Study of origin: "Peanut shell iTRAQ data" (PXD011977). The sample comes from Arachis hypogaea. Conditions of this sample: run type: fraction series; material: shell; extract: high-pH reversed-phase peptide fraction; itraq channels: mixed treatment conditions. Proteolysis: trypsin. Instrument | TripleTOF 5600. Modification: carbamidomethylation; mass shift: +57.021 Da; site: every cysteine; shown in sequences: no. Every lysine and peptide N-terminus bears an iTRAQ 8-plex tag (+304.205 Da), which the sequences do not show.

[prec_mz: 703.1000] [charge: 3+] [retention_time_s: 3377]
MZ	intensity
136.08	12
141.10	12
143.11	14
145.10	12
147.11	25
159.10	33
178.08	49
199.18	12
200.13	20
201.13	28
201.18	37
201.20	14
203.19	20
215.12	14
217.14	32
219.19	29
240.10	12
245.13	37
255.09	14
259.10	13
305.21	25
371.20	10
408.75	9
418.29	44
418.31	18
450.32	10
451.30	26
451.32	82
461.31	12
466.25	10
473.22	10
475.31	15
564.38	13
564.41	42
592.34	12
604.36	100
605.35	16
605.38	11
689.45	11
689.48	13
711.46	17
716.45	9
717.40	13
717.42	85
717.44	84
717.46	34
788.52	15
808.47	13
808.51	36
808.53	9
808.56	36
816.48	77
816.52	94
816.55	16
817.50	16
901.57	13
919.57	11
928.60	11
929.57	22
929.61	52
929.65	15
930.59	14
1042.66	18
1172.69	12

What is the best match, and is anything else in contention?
{"LGELVLLEQPFIK": "99%"}

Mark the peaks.
| m/z | ion |
|---|---|
| 604.36 | b3 |
| 816.52 | b5 |
| 717.44 | b4 |
| 451.32 | y1 |
| 929.61 | b6 |
| 418.29 | b1 |
| 564.41 | y2 |
| 305.21 | whole tag |
| 1042.66 | b7 |
| 711.46 | y3 |
| 475.31 | b2 |
| 788.52 | a5 |
| 808.47 | y11-17^2 |
| 689.45 | a4 |
| 919.57 | y5-17 |
| 808.53 | y4 |

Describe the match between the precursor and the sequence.
Calculation gives m/z 703.1044, hence an error of -6.3 ppm.